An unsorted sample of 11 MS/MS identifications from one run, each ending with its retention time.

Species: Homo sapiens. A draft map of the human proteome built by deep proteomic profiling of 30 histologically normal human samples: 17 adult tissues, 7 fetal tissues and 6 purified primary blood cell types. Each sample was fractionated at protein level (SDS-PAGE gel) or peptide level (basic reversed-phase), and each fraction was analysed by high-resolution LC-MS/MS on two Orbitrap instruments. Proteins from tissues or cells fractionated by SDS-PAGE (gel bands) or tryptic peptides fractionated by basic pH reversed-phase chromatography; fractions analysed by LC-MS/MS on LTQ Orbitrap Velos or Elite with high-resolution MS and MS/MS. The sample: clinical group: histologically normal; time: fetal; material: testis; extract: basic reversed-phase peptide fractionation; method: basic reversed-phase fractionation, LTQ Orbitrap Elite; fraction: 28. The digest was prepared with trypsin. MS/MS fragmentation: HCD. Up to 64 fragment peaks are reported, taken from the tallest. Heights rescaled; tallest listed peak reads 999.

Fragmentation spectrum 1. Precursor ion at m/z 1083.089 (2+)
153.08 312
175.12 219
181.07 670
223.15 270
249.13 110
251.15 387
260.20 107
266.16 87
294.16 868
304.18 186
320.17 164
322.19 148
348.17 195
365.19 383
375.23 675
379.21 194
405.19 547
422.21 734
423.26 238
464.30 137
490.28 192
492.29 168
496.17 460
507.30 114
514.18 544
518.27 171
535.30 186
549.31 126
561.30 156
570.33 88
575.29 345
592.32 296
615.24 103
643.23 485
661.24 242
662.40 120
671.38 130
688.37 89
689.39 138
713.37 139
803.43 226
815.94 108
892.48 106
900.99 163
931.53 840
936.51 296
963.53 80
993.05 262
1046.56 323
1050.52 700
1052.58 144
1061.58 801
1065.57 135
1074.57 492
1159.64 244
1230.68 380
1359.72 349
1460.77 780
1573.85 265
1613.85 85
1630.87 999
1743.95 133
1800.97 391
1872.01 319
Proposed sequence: [Carbamyl]-HLAGLGLTEAIDKNKADLSR
Assignment confidence: very strong, 99%
Fragment matches: y1 at 175.12, y3 at 375.23, y5 at 561.30, y6 at 689.39, y7 at 803.43, y8 at 931.53, y9 at 1046.56, y10 at 1159.64, y11 at 1230.68, y12 at 1359.72, y13 at 1460.77, y14 at 1573.85, y15 at 1630.87, y15++ at 815.94, y16 at 1743.95, y17 at 1800.97, y17++ at 900.99, y18 at 1872.01, y18++ at 936.51, y19++ at 993.05, b1 at 181.07, b2 at 294.16, b3 at 365.19, b4 at 422.21, b5 at 535.30, b6 at 592.32, y6-H2O at 671.38, y15-NH3 at 1613.85, y17-NH3++ at 892.48, a1 at 153.08, a2 at 266.16, a5 at 507.30, parent-NH3++ at 1074.57
Eluted at 42.7 min

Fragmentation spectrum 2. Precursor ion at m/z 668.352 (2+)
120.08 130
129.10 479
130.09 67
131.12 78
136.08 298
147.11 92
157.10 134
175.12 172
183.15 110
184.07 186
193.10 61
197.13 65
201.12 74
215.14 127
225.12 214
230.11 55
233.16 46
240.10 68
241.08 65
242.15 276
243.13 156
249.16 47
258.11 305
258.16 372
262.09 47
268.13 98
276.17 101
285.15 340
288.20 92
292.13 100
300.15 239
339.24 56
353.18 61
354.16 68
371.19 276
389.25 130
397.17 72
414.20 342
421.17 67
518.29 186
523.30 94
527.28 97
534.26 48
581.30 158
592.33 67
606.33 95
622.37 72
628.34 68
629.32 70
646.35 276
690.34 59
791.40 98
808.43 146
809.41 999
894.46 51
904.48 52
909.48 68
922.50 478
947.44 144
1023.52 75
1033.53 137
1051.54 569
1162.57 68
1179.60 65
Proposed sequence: [Carbamyl]-LQEIYQELTR
Assignment confidence: very strong, 99%
Fragment matches: y1 at 175.12, y2 at 276.17, y3 at 389.25, y4 at 518.29, y5 at 646.35, y6 at 809.41, y7 at 922.50, y8 at 1051.54, y9 at 1179.60, b1 at 157.10, b2 at 285.15, b3 at 414.20, b4 at 527.28, b5 at 690.34, b7 at 947.44, y2-H2O at 258.16, y5-H2O at 628.34, y5-NH3 at 629.32, y6-H2O at 791.40, y7-H2O at 904.48, y8-H2O at 1033.53, y9-NH3 at 1162.57, y9-H2O++ at 581.30, b2-NH3 at 268.13, b3-NH3 at 397.17, a1 at 129.10, int. LT-H2O at 197.13, int. LT at 215.14, int. EI-H2O at 225.12, int. QE-CO at 230.11, int. QE-H2O at 240.10, int. EI at 243.13, int. QE at 258.11, int. YQ at 292.13, int. QEI-H2O at 353.18, int. QEI at 371.19, int. YQE at 421.17, int. QEIY at 534.26, immonium Y at 136.08
Eluted at 74.3 min

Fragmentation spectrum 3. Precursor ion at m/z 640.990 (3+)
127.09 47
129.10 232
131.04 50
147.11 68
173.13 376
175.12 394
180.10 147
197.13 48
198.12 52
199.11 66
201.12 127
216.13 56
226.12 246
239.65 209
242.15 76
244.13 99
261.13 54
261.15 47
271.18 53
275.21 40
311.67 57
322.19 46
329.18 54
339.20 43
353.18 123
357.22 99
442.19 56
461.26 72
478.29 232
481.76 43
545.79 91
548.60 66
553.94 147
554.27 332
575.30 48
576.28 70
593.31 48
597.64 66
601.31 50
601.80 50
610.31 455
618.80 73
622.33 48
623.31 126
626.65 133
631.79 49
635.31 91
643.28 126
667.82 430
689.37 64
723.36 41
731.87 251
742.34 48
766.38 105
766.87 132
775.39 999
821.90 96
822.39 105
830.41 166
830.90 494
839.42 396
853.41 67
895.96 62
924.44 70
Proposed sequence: [Carbamyl]-SLQSKDEQQQLDFRR
Assignment confidence: very strong, 99%
Fragment matches: y1 at 175.12, y3 at 478.29, y3++ at 239.65, y4 at 593.31, y7++ at 481.76, y8++ at 545.79, y9++ at 610.31, y10++ at 667.82, y11++ at 731.87, y12++ at 775.39, y13++ at 839.42, y14++ at 895.96, y14+++ at 597.64, b1 at 131.04, b2 at 244.13, y3-NH3 at 461.26, y4-H2O at 575.30, y4-NH3 at 576.28, y5-NH3 at 689.37, y9-H2O++ at 601.31, y9-NH3++ at 601.80, y11-NH3++ at 723.36, y12-H2O++ at 766.38, y12-NH3++ at 766.87, y13-H2O++ at 830.41, y13-NH3++ at 830.90, b2-H2O at 226.12, b4-NH3 at 442.19, a2 at 216.13, parent-NH3+++ at 635.31, int. LQ at 242.15, int. LQS at 329.18
Eluted at 30.0 min

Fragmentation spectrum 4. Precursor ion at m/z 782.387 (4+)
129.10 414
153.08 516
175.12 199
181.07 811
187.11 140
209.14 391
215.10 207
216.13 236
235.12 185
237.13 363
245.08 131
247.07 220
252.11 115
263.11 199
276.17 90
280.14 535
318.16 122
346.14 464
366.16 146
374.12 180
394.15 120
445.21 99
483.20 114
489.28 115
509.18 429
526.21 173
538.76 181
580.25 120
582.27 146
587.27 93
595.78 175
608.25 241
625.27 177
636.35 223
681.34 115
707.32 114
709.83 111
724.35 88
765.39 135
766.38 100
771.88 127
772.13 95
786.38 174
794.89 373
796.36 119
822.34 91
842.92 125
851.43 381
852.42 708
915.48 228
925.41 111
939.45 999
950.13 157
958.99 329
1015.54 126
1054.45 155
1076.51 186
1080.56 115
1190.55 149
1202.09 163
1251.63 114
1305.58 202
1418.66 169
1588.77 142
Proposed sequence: [Carbamyl]-HVMDVVDEELSKLGLLDNHSSEFNVTR
Assignment confidence: very strong, 99%
Fragment matches: y1 at 175.12, y2 at 276.17, y4 at 489.28, y5 at 636.35, y6 at 765.39, y7 at 852.42, y8 at 939.45, y9 at 1076.51, y9++ at 538.76, y10 at 1190.55, y10++ at 595.78, y11 at 1305.58, y12 at 1418.66, y12++ at 709.83, y13++ at 766.38, y14 at 1588.77, y14++ at 794.89, y15++ at 851.43, y16++ at 915.48, y17++ at 958.99, y18++ at 1015.54, y21++ at 1202.09, y22++ at 1251.63, b1 at 181.07, b2 at 280.14, b4 at 526.21, b5 at 625.27, b6 at 724.35, y10-NH3++ at 587.27, y14-NH3++ at 786.38, y15-NH3++ at 842.92, a1 at 153.08, int. DV-CO at 187.11, int. DV at 215.10, int. SK at 216.13, int. DE at 245.08, int. MD at 247.07, int. NH at 252.11, int. VMD at 346.14, int. DEE at 374.12, int. VMDV at 445.21
Eluted at 72.3 min

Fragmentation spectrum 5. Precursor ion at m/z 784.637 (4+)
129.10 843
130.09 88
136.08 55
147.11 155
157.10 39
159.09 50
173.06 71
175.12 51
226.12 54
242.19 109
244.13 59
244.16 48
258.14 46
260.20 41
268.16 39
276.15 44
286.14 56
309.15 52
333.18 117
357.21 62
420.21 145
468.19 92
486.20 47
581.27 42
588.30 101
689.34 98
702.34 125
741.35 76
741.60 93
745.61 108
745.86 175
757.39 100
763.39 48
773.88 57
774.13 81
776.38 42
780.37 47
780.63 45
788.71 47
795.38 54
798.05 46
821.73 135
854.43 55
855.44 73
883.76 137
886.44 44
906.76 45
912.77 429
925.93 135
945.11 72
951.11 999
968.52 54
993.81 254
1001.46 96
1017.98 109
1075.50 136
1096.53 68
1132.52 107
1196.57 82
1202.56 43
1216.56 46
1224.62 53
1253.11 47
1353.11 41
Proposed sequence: [Carbamyl]-LKDSWVERLDFNPDRYLQDNPASGEK
Assignment confidence: very strong, 99%
Fragment matches: y1 at 147.11, y2 at 276.15, y3 at 333.18, y4 at 420.21, y6 at 588.30, y7 at 702.34, y12++ at 689.34, y14++ at 795.38, y16++ at 925.93, y20+++ at 788.71, y21+++ at 821.73, y22+++ at 883.76, y23+++ at 912.77, y24+++ at 951.11, y25+++ at 993.81, y25++++ at 745.61, b1 at 157.10, b4++ at 244.13, b12++ at 773.88, y1-NH3 at 130.09, y2-H2O at 258.14, y6-NH3++ at 286.14, b2-NH3 at 268.16, a1 at 129.10, parent-NH3++++ at 780.37, immonium Y at 136.08, immonium W at 159.09, y25++++ 13C at 745.86, parent-NH3++++ 13C at 780.63
Eluted at 57.3 min

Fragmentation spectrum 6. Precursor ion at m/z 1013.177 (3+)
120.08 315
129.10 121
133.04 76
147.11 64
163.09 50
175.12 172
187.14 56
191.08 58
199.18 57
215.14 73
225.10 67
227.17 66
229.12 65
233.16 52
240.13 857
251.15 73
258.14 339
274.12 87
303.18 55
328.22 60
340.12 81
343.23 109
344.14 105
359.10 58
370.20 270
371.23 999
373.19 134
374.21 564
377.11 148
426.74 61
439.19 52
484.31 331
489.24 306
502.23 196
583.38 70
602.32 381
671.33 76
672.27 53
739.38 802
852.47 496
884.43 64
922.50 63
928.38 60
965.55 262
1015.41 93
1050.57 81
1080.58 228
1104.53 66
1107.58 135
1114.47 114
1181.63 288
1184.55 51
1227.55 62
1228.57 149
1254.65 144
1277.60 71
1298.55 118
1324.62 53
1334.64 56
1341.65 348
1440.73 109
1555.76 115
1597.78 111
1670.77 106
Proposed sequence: [Carbamyl]-TLLIVSHDQGFLDDVC[Carbamidomethyl]TDIIHLDAQR
Assignment confidence: very strong, 99%
Fragment matches: y1 at 175.12, y2 at 303.18, y3 at 374.21, y4 at 489.24, y5 at 602.32, y6 at 739.38, y6++ at 370.20, y7 at 852.47, y7++ at 426.74, y8 at 965.55, y9 at 1080.58, y10 at 1181.63, y11 at 1341.65, y11++ at 671.33, y12 at 1440.73, y13 at 1555.76, y14 at 1670.77, y20++ at 1184.55, y22++ at 1277.60, b2 at 258.14, b3 at 371.23, b4 at 484.31, b5 at 583.38, b8 at 922.50, b10 at 1107.58, b11 at 1254.65, b14 at 1597.78, y11-NH3 at 1324.62, b2-H2O at 240.13, a3 at 343.23, int. LL-CO at 199.18, int. SH at 225.10, int. LL at 227.17, int. LD at 229.12, int. IH at 251.15, int. SHD at 340.12, int. LDD at 344.14, int. C[Carbamidomethyl]TD-H2O at 359.10, int. C[Carbamidomethyl]TD at 377.11, int. VSHD at 439.19, immonium F at 120.08, immonium C(cam) at 133.04
Eluted at 74.7 min

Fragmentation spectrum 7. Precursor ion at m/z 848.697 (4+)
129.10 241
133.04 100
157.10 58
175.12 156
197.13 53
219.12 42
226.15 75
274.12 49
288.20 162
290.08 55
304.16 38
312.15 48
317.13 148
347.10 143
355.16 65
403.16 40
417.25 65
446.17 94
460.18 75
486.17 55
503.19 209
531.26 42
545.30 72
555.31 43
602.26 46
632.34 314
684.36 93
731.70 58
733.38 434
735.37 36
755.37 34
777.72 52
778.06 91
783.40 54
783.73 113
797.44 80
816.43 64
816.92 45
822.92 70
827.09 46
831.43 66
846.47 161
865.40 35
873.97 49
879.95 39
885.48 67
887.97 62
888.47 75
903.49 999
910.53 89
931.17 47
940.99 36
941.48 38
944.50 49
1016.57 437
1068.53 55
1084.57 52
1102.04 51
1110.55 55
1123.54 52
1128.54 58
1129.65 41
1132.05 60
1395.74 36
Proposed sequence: [Carbamyl]-LC[Carbamidomethyl]EGVPKDTLELLHQKDDQILGLTSQLER
Assignment confidence: very strong, 99%
Fragment matches: y1 at 175.12, y2 at 304.16, y3 at 417.25, y4 at 545.30, y5 at 632.34, y6 at 733.38, y7 at 846.47, y8 at 903.49, y9 at 1016.57, y10 at 1129.65, y16++ at 940.99, y24++ at 1395.74, b1 at 157.10, b2 at 317.13, b3 at 446.17, b4 at 503.19, b5 at 602.26, b19++ at 1132.05, y8-H2O at 885.48, y13-H2O++ at 735.37, b15-H2O++ at 879.95, b19-NH3++ at 1123.54, a1 at 129.10, int. VP at 197.13, int. PK at 226.15, int. C[Carbamidomethyl]E at 290.08, int. C[Carbamidomethyl]EG at 347.10, int. PKDTL at 555.31, int. PKDTLE at 684.36, immonium C(cam) at 133.04
Eluted at 65.1 min

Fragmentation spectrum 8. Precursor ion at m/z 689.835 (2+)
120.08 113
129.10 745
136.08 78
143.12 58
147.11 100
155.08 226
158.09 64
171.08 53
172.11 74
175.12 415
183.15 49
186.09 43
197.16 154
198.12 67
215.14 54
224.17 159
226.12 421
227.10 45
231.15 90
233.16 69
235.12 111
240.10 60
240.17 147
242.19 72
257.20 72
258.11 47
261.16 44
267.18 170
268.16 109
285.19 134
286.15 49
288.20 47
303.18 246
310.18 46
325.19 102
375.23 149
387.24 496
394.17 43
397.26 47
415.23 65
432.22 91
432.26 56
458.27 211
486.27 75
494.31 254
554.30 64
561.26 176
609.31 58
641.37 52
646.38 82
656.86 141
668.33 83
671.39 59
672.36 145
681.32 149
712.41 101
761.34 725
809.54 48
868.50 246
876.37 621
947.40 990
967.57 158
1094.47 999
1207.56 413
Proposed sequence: [Carbamyl]-KLFADAEEEQR
Assignment confidence: very strong, 99%
Fragment matches: y1 at 175.12, y2 at 303.18, y3 at 432.22, y4 at 561.26, y6 at 761.34, y7 at 876.37, y8 at 947.40, y9 at 1094.47, y10 at 1207.56, b1 at 172.11, b2 at 285.19, b3 at 432.26, y1-NH3 at 158.09, y2-NH3 at 286.15, b2-H2O at 267.18, b2-NH3 at 268.16, b3-NH3 at 415.23, b4-NH3 at 486.27, a2 at 257.20, parent-NH3++ at 681.32, int. LF-CO at 233.16, int. EQ-H2O at 240.10, int. EQ at 258.11, int. LF at 261.16, immonium F at 120.08
Apparently also in the isolation window: ANPQVGVAFPHIK [z=2] - y1 at 147.11, b2 at 186.09, y3 at 397.26, y4 at 494.31, y5 at 641.37, y6 at 712.41, y8 at 868.50, y9 at 967.57
Eluted at 36.5 min

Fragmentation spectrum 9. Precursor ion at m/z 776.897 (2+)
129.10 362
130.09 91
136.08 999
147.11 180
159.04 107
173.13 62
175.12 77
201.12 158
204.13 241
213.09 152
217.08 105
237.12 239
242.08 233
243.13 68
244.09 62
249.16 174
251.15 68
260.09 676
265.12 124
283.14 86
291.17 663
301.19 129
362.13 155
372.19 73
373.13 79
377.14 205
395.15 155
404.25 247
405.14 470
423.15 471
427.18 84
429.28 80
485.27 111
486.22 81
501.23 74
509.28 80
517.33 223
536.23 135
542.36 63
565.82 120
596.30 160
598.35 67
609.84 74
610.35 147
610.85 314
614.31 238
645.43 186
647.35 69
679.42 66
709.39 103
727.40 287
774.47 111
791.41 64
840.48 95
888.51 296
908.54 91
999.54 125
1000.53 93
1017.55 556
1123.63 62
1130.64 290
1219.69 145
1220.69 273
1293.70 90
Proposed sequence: [Carbamyl]-DTYIENEKLISGK
Assignment confidence: very strong, 99%
Fragment matches: y1 at 147.11, y2 at 204.13, y3 at 291.17, y4 at 404.25, y5 at 517.33, y6 at 645.43, y7 at 774.47, y8 at 888.51, y9 at 1017.55, y9++ at 509.28, y10 at 1130.64, y10++ at 565.82, y11 at 1293.70, y11++ at 647.35, b1 at 159.04, b2 at 260.09, b3 at 423.15, b4 at 536.23, y1-H2O at 129.10, y1-NH3 at 130.09, y9-H2O at 999.54, y9-NH3 at 1000.53, b2-H2O at 242.08, b3-H2O at 405.14, a3 at 395.15, int. IS-CO at 173.13, int. IS at 201.12, int. TY-CO at 237.12, int. IE at 243.13, int. EN at 244.09, int. TY at 265.12, int. NEK at 372.19, int. ENE at 373.13, int. NEKL at 485.27, int. IENE at 486.22, int. ENEK at 501.23, immonium Y at 136.08
Eluted at 39.3 min

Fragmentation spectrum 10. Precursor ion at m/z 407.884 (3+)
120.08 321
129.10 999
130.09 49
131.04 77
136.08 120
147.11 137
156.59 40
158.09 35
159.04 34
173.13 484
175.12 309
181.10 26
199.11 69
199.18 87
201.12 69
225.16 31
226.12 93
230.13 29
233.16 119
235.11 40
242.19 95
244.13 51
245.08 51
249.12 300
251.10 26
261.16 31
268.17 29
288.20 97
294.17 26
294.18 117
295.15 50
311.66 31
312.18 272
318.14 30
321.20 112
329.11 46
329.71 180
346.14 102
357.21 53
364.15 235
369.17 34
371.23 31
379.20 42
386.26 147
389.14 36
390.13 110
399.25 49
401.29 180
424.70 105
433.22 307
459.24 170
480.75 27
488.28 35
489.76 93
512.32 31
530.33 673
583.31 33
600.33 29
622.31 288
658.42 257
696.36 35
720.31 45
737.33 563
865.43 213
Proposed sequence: [Carbamyl]-SIIKDYFHR
Assignment confidence: very strong, 99%
Fragment matches: y1 at 175.12, y2 at 312.18, y2++ at 156.59, y3 at 459.24, y3++ at 230.13, y4 at 622.31, y4++ at 311.66, y5 at 737.33, y5++ at 369.17, y6 at 865.43, y6++ at 433.22, y7++ at 489.76, b1 at 131.04, b2 at 244.13, b3 at 357.21, b5 at 600.33, y1-NH3 at 158.09, y2-H2O at 294.17, y2-NH3 at 295.15, y5-NH3 at 720.31, y6-NH3++ at 424.70, y7-H2O++ at 480.75, b2-H2O at 226.12, b5-NH3 at 583.31, immonium F at 120.08, immonium Y at 136.08
Eluted at 43.4 min

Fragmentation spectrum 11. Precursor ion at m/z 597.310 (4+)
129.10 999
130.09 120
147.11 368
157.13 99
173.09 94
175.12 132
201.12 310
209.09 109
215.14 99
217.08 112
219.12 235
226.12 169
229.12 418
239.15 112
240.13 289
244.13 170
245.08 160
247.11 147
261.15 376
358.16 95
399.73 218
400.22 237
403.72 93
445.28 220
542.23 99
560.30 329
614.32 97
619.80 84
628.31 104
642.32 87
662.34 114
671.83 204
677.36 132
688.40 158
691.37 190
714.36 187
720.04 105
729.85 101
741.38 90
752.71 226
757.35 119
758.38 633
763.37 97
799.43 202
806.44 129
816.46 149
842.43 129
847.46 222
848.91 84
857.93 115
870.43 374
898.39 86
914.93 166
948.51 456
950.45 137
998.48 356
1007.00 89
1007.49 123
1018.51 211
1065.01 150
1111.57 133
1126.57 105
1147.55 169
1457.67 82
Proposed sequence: IDELNRELQKESDQKDALNK
Assignment confidence: very strong, 99%
Fragment matches: y1 at 147.11, y2 at 261.15, y4 at 445.28, y5 at 560.30, y6 at 688.40, y7 at 816.46, y9 at 1018.51, y10 at 1147.55, y18+++ at 720.04, y19+++ at 758.38, b2 at 229.12, b3 at 358.16, b6 at 741.38, b7 at 870.43, b9 at 1111.57, b17++ at 1007.00, y1-H2O at 129.10, y1-NH3 at 130.09, y2-NH3 at 244.13, y7-NH3 at 799.43, y7-H2O++ at 399.73, y7-NH3++ at 400.22, b17-NH3++ at 998.48, a2 at 201.12, a7 at 842.43, int. ES at 217.08, int. DE at 245.08, b17++ 13C at 1007.49
Eluted at 29.4 min